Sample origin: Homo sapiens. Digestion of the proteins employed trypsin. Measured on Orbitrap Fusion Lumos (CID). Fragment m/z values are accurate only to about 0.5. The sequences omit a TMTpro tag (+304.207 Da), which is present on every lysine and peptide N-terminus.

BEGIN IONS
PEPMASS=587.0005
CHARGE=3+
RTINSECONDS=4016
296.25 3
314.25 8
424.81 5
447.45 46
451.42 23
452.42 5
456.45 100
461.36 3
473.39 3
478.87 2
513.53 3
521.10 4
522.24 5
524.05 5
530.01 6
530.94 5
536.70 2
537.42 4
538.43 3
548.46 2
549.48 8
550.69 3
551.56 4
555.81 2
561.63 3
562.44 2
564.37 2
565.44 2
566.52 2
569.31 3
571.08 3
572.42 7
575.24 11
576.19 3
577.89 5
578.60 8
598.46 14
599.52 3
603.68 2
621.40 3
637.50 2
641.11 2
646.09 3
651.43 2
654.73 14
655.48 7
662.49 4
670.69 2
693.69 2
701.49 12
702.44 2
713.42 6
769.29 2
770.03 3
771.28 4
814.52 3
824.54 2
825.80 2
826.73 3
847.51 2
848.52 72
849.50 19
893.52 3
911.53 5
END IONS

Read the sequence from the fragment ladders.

The uncharged mass of the precursor at m/z 587.0005 (3+) is 1757.980 Da.

The y ions, taken from the C-terminus, build up from water plus a proton (19.018):
y1 451.42: +432.40 = K(+304.21)
y2 598.46: +147.04 = F
y3 713.42: +114.96 = D
y4 814.52: +101.10 = T
y5 911.53: +97.01 = P
From the end of the y ladder to the whole peptide (MH+): 847.46 = unidentified residues

b ladder as read from the N-terminus, with a proton (1.007) as the base:
b2 473.39: +472.38 = a gap that fits A + P, after taking off the terminal +304.21 (order open)
b4 701.49: +228.10 = a gap that fits D + L/I, or E + V, or M + P, or N + N (order open)
b5 848.52: +147.03 = F

What the steps support is [472.38 Da][228.10 Da]FPTDFK; they leave the rest open.

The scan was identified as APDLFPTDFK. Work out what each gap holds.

- [TMTpro]-AP: calculated 472.297, observed 472.38
- DL: calculated 228.111, observed 228.10
Calculated mass 1757.985 Da; observed 1757.980 Da.

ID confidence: 99%
Peaks accounted for:
447.45	y5-H2O++
451.42	y1
452.42	y1 13C
456.45	y5++
473.39	b2
598.46	y2
599.52	y2 13C
654.73	b9++
701.49	b4
702.44	b4 13C
713.42	y3
814.52	y4
848.52	b5
849.50	b5 13C
911.53	y5